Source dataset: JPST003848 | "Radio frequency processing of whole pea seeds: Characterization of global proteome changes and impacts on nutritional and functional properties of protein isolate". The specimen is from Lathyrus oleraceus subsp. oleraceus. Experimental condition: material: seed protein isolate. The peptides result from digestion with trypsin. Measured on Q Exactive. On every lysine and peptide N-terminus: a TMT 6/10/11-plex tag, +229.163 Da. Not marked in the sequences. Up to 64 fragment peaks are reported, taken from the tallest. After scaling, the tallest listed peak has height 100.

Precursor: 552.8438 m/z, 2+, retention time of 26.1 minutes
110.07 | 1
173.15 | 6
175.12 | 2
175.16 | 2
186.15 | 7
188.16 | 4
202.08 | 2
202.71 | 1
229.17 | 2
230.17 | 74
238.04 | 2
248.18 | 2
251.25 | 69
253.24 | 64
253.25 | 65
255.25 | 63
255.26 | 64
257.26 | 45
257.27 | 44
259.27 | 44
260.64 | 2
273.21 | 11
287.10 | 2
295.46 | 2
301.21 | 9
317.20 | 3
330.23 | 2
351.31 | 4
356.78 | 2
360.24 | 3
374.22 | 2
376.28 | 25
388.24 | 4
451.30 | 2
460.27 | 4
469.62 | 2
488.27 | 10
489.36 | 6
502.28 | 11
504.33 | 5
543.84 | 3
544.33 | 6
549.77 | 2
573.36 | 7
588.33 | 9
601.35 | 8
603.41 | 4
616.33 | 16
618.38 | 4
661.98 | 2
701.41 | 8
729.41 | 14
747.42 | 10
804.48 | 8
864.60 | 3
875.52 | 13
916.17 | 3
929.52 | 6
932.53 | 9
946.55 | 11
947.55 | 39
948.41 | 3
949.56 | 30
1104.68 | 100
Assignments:
376.28  y1
489.36  y2
603.41  y4
804.48  y6
301.21  b1
388.24  b2
502.28  b3
616.33  b5
729.41  b6
273.21  a1
360.24  a2
588.33  a5
701.41  a6
543.84  precursor-H2O^2
544.33  precursor-NH3^2
1104.68  precursor
230.17  tag ion
ID: ASNGGLK [high]
Modified residues: only the fixed ones
Molecular formula: C42[13C]8H87N11[15N]2O14
Calculated monoisotopic mass: 1103.6705 Da
Precursor mass error: +2.3 ppm
Intensity explained: 31%
Observed mass: 1103.673 Da